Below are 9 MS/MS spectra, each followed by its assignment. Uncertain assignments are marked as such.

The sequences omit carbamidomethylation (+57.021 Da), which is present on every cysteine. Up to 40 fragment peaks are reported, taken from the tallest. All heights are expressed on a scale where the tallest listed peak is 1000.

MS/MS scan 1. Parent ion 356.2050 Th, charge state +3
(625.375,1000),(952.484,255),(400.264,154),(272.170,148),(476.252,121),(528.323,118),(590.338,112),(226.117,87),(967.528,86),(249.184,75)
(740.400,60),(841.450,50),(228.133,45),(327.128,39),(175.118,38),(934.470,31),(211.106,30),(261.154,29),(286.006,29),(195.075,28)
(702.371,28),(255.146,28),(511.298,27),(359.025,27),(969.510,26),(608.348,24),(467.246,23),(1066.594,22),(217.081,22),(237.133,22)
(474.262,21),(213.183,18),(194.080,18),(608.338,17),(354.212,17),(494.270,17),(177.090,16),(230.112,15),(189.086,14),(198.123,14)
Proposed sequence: VHKIN(deam)NVNK (0.60)
Fragment matches:
(625.375,1000) ?,(952.484,255) ?,(400.264,154) ?,(272.170,148) ?,(476.252,121) ?,(528.323,118) ?,(590.338,112) ?,(226.117,87) ?,(967.528,86) y8,(249.184,75) ?
(740.400,60) ?,(841.450,50) ?,(228.133,45) ?,(327.128,39) ?,(175.118,38) ?,(934.470,31) ?,(211.106,30) ?,(261.154,29) y2,(286.006,29) ?,(195.075,28) ?
(702.371,28) y6,(255.146,28) ?,(511.298,27) ?,(359.025,27) ?,(969.510,26) ?,(608.348,24) ?,(467.246,23) ?,(1066.594,22) prec,(217.081,22) ?,(237.133,22) b2
(474.262,21) y4,(213.183,18) ?,(194.080,18) ?,(608.338,17) ?,(354.212,17) ?,(494.270,17) ?,(177.090,16) ?,(230.112,15) ?,(189.086,14) ?,(198.123,14) ?

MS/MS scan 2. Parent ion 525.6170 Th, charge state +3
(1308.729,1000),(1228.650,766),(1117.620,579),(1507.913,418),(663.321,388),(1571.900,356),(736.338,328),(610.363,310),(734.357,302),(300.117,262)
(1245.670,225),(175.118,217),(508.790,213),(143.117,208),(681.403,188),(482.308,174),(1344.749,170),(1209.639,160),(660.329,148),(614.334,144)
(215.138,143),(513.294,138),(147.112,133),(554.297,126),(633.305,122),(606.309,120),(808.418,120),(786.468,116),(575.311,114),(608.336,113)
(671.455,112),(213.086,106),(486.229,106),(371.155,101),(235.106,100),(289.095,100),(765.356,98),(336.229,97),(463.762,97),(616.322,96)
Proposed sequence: ETVQTTEDQILK(me)R (0.85)
From protein: Vinculin (VCL, P18206) | Location: 60-72 | Order not shown by the fragments: E1-T2, Q9-K12
Fragment matches:
(1308.729,1000) ?,(1228.650,766) y10-NH3,(1117.620,579) y9,(1507.913,418) ?,(663.321,388) ?,(1571.900,356) ?,(736.338,328) ?,(610.363,310) ?,(734.357,302) ?,(300.117,262) ?
(1245.670,225) y10,(175.118,217) y1,(508.790,213) y8++,(143.117,208) ?,(681.403,188) ?,(482.308,174) ?,(1344.749,170) y11,(1209.639,160) ?,(660.329,148) b6,(614.334,144) y10-H2O++
(215.138,143) ?,(513.294,138) ?,(147.112,133) ?,(554.297,126) ?,(633.305,122) ?,(606.309,120) ?,(808.418,120) ?,(786.468,116) y6,(575.311,114) ?,(608.336,113) ?
(671.455,112) y5,(213.086,106) b2-H2O,(486.229,106) ?,(371.155,101) ?,(235.106,100) ?,(289.095,100) ?,(765.356,98) ?,(336.229,97) y5++,(463.762,97) ?,(616.322,96) ?

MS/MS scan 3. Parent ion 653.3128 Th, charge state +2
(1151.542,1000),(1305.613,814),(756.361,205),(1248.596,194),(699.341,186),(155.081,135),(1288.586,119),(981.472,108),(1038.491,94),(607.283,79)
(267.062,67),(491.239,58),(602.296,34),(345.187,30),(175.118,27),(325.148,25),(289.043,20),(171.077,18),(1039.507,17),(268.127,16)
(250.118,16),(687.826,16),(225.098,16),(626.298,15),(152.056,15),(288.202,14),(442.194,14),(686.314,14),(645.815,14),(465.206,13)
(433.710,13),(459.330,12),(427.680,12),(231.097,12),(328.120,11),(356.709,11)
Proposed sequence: GPP(ox)GPQGPP(ox)GSP(ox)GR (0.75)
Fragment matches:
(1151.542,1000) y12,(1305.613,814) prec,(756.361,205) y8,(1248.596,194) y13,(699.341,186) y7,(155.081,135) b2,(1288.586,119) ?,(981.472,108) y10,(1038.491,94) y11,(607.283,79) b7
(267.062,67) ?,(491.239,58) y10++,(602.296,34) ?,(345.187,30) y3,(175.118,27) y1,(325.148,25) b4,(289.043,20) ?,(171.077,18) int(P(ox)G),(1039.507,17) ?,(268.127,16) b3
(250.118,16) b3-H2O,(687.826,16) ?,(225.098,16) ?,(626.298,15) ?,(152.056,15) ?,(288.202,14) ?,(442.194,14) ?,(686.314,14) ?,(645.815,14) ?,(465.206,13) ?
(433.710,13) y9-H2O++,(459.330,12) ?,(427.680,12) ?,(231.097,12) ?,(328.120,11) ?,(356.709,11) ?

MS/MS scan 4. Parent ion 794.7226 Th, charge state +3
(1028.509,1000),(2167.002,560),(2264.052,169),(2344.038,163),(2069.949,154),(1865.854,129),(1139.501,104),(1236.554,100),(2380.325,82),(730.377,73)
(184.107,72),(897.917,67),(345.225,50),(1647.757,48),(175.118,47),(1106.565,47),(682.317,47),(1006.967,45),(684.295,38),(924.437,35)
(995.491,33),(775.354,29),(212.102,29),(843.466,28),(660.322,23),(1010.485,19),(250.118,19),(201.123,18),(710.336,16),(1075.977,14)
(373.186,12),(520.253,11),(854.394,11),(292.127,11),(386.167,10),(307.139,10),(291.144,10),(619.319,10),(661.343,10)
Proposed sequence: M(ox)T(-h2o)VSTLVLGEGATEAEISMTSTR (0.10); else M(ox)TVST(-h2o)LVLGEGATEAEISMTSTR (0.10); else M(ox)TVS(-h2o)TLVLGEGATEAEISMTSTR (0.05)
The site of the modification is ambiguous.
Fragment matches (best match):
(1028.509,1000) ?,(2167.002,560) ?,(2264.052,169) ?,(2344.038,163) ?,(2069.949,154) ?,(1865.854,129) ?,(1139.501,104) ?,(1236.554,100) ?,(2380.325,82) ?,(730.377,73) b7
(184.107,72) ?,(897.917,67) ?,(345.225,50) ?,(1647.757,48) ?,(175.118,47) y1,(1106.565,47) ?,(682.317,47) y6,(1006.967,45) ?,(684.295,38) ?,(924.437,35) y8
(995.491,33) y9,(775.354,29) ?,(212.102,29) ?,(843.466,28) b8,(660.322,23) ?,(1010.485,19) ?,(250.118,19) ?,(201.123,18) ?,(710.336,16) ?,(1075.977,14) ?
(373.186,12) ?,(520.253,11) ?,(854.394,11) ?,(292.127,11) ?,(386.167,10) ?,(307.139,10) ?,(291.144,10) ?,(619.319,10) ?,(661.343,10) ?

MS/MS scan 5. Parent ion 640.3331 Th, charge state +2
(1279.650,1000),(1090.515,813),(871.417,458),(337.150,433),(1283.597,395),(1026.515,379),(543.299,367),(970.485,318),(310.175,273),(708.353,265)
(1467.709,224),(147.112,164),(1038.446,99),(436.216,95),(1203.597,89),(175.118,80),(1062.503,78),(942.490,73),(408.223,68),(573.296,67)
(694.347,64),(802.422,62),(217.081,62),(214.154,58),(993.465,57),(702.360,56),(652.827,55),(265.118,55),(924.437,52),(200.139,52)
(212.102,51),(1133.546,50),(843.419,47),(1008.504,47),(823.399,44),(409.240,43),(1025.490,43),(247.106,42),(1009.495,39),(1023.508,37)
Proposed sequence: K(me)ESYSVYVYK (0.70); else KE(me)SYSVYVYK (0.20)
The site of the modification is ambiguous.
Fragment matches (best match):
(1279.650,1000) prec,(1090.515,813) ?,(871.417,458) b7,(337.150,433) ?,(1283.597,395) ?,(1026.515,379) ?,(543.299,367) ?,(970.485,318) b8,(310.175,273) y2,(708.353,265) b6
(1467.709,224) ?,(147.112,164) y1,(1038.446,99) ?,(436.216,95) b7++,(1203.597,89) ?,(175.118,80) ?,(1062.503,78) ?,(942.490,73) a8,(408.223,68) ?,(573.296,67) ?
(694.347,64) ?,(802.422,62) ?,(217.081,62) ?,(214.154,58) ?,(993.465,57) ?,(702.360,56) ?,(652.827,55) ?,(265.118,55) ?,(924.437,52) ?,(200.139,52) ?
(212.102,51) ?,(1133.546,50) b9,(843.419,47) a7,(1008.504,47) y8,(823.399,44) ?,(409.240,43) y3,(1025.490,43) ?,(247.106,42) ?,(1009.495,39) ?,(1023.508,37) ?

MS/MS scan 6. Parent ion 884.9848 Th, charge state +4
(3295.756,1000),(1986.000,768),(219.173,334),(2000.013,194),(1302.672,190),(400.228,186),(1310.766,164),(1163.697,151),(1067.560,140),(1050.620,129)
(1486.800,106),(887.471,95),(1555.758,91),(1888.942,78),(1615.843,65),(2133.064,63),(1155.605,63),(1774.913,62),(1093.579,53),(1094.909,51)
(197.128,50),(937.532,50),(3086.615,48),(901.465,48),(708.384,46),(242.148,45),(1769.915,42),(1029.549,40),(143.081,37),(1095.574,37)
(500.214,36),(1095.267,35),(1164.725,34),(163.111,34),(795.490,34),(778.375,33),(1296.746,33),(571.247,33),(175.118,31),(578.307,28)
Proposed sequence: no reliable match

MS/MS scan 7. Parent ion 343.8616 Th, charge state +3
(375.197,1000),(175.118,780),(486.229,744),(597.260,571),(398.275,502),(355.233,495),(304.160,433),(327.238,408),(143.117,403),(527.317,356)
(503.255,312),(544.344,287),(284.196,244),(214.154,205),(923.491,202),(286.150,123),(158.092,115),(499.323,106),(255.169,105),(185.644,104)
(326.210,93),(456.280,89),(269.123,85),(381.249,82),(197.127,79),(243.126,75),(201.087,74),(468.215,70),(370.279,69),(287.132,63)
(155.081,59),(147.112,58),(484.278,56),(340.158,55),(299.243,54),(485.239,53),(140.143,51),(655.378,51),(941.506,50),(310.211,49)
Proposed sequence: AK(me)LAEQAER (0.85)
Order not shown by the fragments: A1-K2
Fragment matches:
(375.197,1000) y3,(175.118,780) y1,(486.229,744) y4-NH3,(597.260,571) ?,(398.275,502) b4,(355.233,495) ?,(304.160,433) y2,(327.238,408) b3,(143.117,403) ?,(527.317,356) b5
(503.255,312) y4,(544.344,287) ?,(284.196,244) ?,(214.154,205) b2,(923.491,202) ?,(286.150,123) y2-H2O,(158.092,115) y1-NH3,(499.323,106) a5,(255.169,105) ?,(185.644,104) ?
(326.210,93) ?,(456.280,89) int(K(me)LAE),(269.123,85) ?,(381.249,82) b4-NH3,(197.127,79) b2-NH3,(243.126,75) y4-H2O++,(201.087,74) int(AE),(468.215,70) ?,(370.279,69) a4,(287.132,63) y2-NH3
(155.081,59) ?,(147.112,58) ?,(484.278,56) ?,(340.158,55) ?,(299.243,54) a3,(485.239,53) y4-H2O,(140.143,51) ?,(655.378,51) b6,(941.506,50) y8-NH3,(310.211,49) b3-NH3

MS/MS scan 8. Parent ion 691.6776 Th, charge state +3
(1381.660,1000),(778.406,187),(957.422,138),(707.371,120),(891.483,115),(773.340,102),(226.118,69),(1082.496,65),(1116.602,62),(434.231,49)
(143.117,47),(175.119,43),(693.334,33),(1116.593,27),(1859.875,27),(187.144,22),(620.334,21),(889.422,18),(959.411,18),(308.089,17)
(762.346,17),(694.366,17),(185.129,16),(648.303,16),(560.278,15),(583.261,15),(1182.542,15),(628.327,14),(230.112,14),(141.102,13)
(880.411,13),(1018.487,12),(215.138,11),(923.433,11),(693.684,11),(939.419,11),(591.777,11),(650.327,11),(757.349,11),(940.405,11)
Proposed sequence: KANN(deam)SQEPSPQLASSVASTR (0.40); else KAN(deam)NSQEPSPQLASSVASTR (0.35); else KANNSQ(deam)EPSPQLASSVASTR (0.10)
The site of the modification is ambiguous.
From protein: PDZ and LIM domain protein 5 (PDLIM5, Q96HC4) | Location: 305-324
Fragment matches (best match):
(1381.660,1000) ?,(778.406,187) y8,(957.422,138) b9,(707.371,120) y7,(891.483,115) y9,(773.340,102) b7,(226.118,69) ?,(1082.496,65) ?,(1116.602,62) y11,(434.231,49) y4
(143.117,47) ?,(175.119,43) y1,(693.334,33) ?,(1116.593,27) ?,(1859.875,27) ?,(187.144,22) ?,(620.334,21) y6,(889.422,18) ?,(959.411,18) ?,(308.089,17) ?
(762.346,17) b15-NH3++,(694.366,17) ?,(185.129,16) ?,(648.303,16) b12++,(560.278,15) ?,(583.261,15) b11-NH3++,(1182.542,15) b11,(628.327,14) ?,(230.112,14) ?,(141.102,13) ?
(880.411,13) y17++,(1018.487,12) ?,(215.138,11) ?,(923.433,11) ?,(693.684,11) ?,(939.419,11) b9-H2O,(591.777,11) b11++,(650.327,11) ?,(757.349,11) ?,(940.405,11) b9-NH3

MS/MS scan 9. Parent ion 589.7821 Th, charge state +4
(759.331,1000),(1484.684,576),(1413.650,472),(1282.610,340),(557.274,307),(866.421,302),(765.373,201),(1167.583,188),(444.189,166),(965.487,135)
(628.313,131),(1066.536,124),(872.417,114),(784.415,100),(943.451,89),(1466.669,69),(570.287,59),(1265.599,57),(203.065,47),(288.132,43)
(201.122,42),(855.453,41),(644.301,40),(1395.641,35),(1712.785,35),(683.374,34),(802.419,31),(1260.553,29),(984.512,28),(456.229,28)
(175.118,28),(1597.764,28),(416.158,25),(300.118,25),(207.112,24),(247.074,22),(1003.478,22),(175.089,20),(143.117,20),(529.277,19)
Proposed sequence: M(ox)AS(-h2o)VGLSDIAMDTTVTHATSHGR (0.50); else M(ox)ASVGLS(-h2o)DIAMDTTVTHATSHGR (0.20); else M(ox)ASVGLSD(-h2o)IAMDTTVTHATSHGR (0.15)
The site of the modification is ambiguous.
Fragment matches (best match):
(759.331,1000) b8,(1484.684,576) y14,(1413.650,472) y13,(1282.610,340) y12,(557.274,307) b6,(866.421,302) y8,(765.373,201) y7,(1167.583,188) y11,(444.189,166) b5,(965.487,135) y9
(628.313,131) y6,(1066.536,124) y10,(872.417,114) b9,(784.415,100) ?,(943.451,89) b10,(1466.669,69) y14-H2O,(570.287,59) ?,(1265.599,57) ?,(203.065,47) int(SD),(288.132,43) ?
(201.122,42) int(LS),(855.453,41) ?,(644.301,40) b7,(1395.641,35) y13-H2O,(1712.785,35) y16,(683.374,34) ?,(802.419,31) ?,(1260.553,29) ?,(984.512,28) ?,(456.229,28) y4
(175.118,28) y1,(1597.764,28) y15,(416.158,25) ?,(300.118,25) ?,(207.112,24) ?,(247.074,22) int(MD),(1003.478,22) ?,(175.089,20) ?,(143.117,20) ?,(529.277,19) a6

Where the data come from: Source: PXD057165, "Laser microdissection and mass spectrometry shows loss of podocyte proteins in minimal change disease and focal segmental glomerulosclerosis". The sample under study is from Homo sapiens. Protease: trypsin. Which instrument? Q Exactive.